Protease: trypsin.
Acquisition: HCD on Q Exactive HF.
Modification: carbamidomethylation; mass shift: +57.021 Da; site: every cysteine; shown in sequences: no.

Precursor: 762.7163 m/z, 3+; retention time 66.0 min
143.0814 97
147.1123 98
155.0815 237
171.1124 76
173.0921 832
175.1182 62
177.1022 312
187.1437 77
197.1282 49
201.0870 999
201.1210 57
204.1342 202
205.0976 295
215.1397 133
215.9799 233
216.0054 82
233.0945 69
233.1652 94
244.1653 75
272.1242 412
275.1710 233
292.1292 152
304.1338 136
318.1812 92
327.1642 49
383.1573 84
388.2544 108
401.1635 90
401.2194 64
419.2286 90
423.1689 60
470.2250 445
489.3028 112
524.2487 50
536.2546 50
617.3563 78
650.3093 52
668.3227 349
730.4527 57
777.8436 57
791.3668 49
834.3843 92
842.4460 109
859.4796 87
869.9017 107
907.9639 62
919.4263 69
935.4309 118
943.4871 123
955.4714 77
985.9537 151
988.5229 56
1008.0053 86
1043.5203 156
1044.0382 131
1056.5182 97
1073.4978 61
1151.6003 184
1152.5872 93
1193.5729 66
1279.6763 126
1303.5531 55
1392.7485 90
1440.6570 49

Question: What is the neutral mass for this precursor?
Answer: 2285.127 Da, found by subtracting 1.00728 from the m/z and multiplying the difference by 3.

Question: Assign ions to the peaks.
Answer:
  147.1123 y1
  204.1342 y2
  275.1710 y3
  388.2544 y4
  489.3028 y5
  617.3563 y6
  730.4527 y7
  859.4796 y8
  988.5229 y9
  1151.6003 y10
  1279.6763 y11
  1392.7485 y12
  842.4460 y14(2+)
  907.9639 y15(2+)
  943.4871 y16(2+)
  1008.0053 y17(2+)
  1043.5203 y18(2+)
  201.0870 b2
  272.1242 b3
  401.1635 b4
  383.1573 b4-H2O
  173.0921 a2
  187.1437 internal TL-CO
  197.1282 internal TL-H2O
  215.1397 internal TL
  292.1292 internal YQ
  423.1689 internal MYQ
  536.2546 internal MYQI

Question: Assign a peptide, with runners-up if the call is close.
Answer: AEAEAMYQIKYEELQTLAGK, probability 99%

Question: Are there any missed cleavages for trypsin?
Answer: 1 found, after K10.

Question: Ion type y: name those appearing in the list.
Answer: y1, y2, y3, y4, y5, y6, y7, y8, y9, y10, y11, y12, y14, y15, y16, y17 and y18.

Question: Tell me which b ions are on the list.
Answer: b2, b3 and b4.

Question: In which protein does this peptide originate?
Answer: Keratin, type II cytoskeletal 8 (KRT8, P05786), residues 283 to 302; it is shared, with other genes numbering 1.